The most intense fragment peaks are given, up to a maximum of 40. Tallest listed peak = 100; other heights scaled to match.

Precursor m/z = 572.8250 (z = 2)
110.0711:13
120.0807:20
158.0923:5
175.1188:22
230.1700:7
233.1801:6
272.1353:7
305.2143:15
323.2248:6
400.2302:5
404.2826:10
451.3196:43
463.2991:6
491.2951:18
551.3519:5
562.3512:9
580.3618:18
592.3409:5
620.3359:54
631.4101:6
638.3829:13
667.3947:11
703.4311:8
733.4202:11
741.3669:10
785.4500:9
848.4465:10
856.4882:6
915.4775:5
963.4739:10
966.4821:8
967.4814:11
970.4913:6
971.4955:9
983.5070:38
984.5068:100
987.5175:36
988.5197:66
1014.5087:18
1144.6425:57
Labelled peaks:
- 175.1188: y1 +R
- 741.3669: y6
- 404.2826: b1 +[+304.2071]-V
- 551.3519: b2 +F
- 638.3829: b3 +S
- 785.4500: b4 +F
- 856.4882: b5 +A
- 158.0923: y1-17
- 272.1353: y2-17
- 1144.6425: precursor
- 120.0807: immonium F
- 305.2143: cleaved tag
Possible identities:
1. [+304.2071]-VFSFANR: very likely
PTMs: a TMTpro tag on the N-terminus
Molecular formula: C47[13C]7H82N12[15N]2O13
Calculated monoisotopic mass: 1143.6361 Da
Cleavages seen: 6 of 6
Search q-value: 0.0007
Taxon: Rattus norvegicus
Measured neutral mass: 1143.635 Da
Stretches of unproven order: none

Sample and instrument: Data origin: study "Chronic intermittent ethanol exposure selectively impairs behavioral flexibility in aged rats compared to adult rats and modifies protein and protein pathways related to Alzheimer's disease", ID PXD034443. Organism: Rattus norvegicus. Recorded for this sample: material: hippocampus; time: aged (70 weeks old at start); tmt mix: ethanol gavage and water gavage rats; fraction: 19. Proteolysis was carried out with trypsin. Measured on Q Exactive HF.